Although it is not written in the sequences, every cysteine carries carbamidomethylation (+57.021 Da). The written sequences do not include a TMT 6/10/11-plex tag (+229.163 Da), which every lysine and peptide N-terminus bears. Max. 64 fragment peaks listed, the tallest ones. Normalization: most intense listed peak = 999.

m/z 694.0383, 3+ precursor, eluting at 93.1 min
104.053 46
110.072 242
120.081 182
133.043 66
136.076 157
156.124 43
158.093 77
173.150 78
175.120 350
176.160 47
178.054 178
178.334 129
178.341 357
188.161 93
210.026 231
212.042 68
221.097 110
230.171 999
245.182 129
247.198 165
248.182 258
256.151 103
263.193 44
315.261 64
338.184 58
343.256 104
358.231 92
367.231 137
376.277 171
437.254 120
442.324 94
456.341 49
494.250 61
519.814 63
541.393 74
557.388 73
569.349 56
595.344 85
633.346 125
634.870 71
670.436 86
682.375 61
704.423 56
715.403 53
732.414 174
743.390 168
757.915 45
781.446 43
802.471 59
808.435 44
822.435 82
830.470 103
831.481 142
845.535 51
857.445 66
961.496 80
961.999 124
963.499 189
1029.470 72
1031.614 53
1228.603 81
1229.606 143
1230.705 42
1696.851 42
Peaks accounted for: y1 +R (175.120), y2 +Y (338.184), y3 +V (437.254), y12^2+ (743.390), y14^2+ +LD (857.445), b1 +H (367.231), b3 +LD (595.344), b4 +S (682.375), b5 +V (781.446), b12^2+ (822.435), y1-17 (158.093), y14-17 (1696.851), immonium H (110.072), immonium Y (136.076), tag ion (230.171)
Likeliest peptide: HLDSVLQQLQTEVYR plus a sodium ion in place of a proton (+21.982 Da), site not determined (fairly high)
Species: Homo sapiens
Measured neutral mass: 2079.093 Da

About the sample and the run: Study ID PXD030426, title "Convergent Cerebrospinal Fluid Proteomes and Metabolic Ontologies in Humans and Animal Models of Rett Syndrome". Organisms in this study: Homo sapiens and Rattus norvegicus. Cleavage enzyme: trypsin. Acquired on Orbitrap Fusion Lumos with HCD.